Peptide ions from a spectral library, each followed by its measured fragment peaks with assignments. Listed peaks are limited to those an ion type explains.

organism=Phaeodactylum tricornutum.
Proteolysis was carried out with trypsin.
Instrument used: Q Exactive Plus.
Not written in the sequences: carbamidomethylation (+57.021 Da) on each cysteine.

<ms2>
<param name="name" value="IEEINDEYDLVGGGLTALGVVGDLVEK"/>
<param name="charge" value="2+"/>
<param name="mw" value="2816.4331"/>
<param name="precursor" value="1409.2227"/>
<mz_array>215.137 243.134 258.143 276.156 359.120 372.175 375.225 408.143 472.206 488.308 660.356 759.420 915.509 1028.600 1099.637 1484.830 1583.909 1696.984 1812.013</mz_array>
<intensity_array>92 105 86 87 104 397 72 88 63 86 502 350 478 123 118 999 135 92 99</intensity_array>
<annotation>"a2" "b2" "y2-18" "y2" "int NDE" "b3" "y3" "int DEY" "int EIND" "y4" "y6" "y7" "y9" "y10" "y11" "y16" "y17" "y18" "y19"</annotation>
</ms2>
Match confidence: almost certain, 99%